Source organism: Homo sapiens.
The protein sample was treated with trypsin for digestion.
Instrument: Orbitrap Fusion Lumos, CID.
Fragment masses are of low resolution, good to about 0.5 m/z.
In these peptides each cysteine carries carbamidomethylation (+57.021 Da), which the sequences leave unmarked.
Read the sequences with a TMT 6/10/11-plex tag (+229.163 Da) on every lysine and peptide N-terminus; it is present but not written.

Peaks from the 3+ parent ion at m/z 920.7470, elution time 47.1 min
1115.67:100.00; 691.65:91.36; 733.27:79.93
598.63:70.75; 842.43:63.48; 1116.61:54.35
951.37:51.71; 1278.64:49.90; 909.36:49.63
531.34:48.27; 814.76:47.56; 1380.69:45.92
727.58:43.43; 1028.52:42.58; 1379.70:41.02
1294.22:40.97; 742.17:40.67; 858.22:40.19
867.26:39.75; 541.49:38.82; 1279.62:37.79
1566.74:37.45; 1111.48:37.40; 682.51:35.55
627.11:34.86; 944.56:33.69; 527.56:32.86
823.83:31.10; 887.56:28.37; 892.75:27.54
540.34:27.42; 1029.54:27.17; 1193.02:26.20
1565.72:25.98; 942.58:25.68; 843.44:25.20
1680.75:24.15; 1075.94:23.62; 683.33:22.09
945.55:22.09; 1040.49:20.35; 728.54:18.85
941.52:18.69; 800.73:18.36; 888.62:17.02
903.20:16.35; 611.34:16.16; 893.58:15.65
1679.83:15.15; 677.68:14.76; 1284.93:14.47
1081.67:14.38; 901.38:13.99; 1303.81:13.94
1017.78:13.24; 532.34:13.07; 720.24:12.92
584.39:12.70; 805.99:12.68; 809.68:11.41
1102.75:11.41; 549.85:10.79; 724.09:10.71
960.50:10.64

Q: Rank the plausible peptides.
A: ATEPVCGHNGETYSSVCAAYSDR
Match confidence: 0.99

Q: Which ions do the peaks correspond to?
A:
b(3): 531.34
b(3) iso1: 532.34
y(4): 540.34
b(8)++: 541.49
b(9)++: 598.63
y(5): 611.34
b(10)++: 627.11
y(6): 682.51
b(11)++: 691.65
b(5): 727.58
b(5) iso1: 728.54
b(12)++: 742.17
b(13)++: 823.83
y(7): 842.43
y(7) iso1: 843.44
b(14)++: 867.26
b(6): 887.56
b(6) iso1: 888.62
y(16)++: 909.36
y(8): 941.52
b(7): 944.56
b(7) iso1: 945.55
y(18)++: 1017.78
y(9): 1028.52
y(9) iso1: 1029.54
b(18)++: 1075.94
b(8): 1081.67
b(19)++: 1111.48
y(20)++ or y(10): 1115.67
b(20)++: 1193.02
y(11): 1278.64
y(11) iso1: 1279.62
y(12): 1379.70
y(14): 1565.72
y(15): 1679.83

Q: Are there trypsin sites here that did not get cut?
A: No, none.